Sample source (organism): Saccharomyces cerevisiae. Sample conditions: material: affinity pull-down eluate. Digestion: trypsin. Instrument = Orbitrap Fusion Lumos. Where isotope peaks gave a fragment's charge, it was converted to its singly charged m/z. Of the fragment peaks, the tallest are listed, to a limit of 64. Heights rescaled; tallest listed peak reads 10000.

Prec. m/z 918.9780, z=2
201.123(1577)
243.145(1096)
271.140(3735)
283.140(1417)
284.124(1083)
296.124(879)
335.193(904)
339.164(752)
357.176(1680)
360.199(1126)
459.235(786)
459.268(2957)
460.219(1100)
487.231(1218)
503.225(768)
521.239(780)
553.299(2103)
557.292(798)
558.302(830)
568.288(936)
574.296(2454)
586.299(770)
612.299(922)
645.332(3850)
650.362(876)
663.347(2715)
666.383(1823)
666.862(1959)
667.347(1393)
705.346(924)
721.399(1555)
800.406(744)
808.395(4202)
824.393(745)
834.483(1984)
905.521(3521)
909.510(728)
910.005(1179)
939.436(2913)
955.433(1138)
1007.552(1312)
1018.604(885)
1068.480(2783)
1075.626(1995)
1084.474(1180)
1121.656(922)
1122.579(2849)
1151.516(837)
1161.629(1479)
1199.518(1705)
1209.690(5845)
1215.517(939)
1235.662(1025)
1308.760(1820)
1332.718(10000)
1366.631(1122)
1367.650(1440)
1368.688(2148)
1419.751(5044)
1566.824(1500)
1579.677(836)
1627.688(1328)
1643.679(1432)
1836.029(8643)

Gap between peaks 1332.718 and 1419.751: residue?
Observed difference: 87.033. Matching residue: serine (S). Residue mass: 87.032.

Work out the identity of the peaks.
335.193 y3 +STK
553.299 y5 +FA
666.383 y6 +I
1007.552 y9 +NNI
1122.579 y10 +D
1235.662 y11 +I
1332.718 y12 +P
666.862 y12²⁺
1419.751 y13 +S
1566.824 y14 +F
271.140 b3 +GNV
487.231 b5-H2O
243.145 a3

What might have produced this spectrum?
GNVFSPIDNNIIFASTK, near certain, 99%

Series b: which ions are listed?
b3.

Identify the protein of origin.
Pre-mRNA-splicing factor SNU114 (SNU114, P36048), residues 301 to 317.

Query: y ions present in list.
y3, y5, y6, y9, y10, y11, y12, y13 and y14.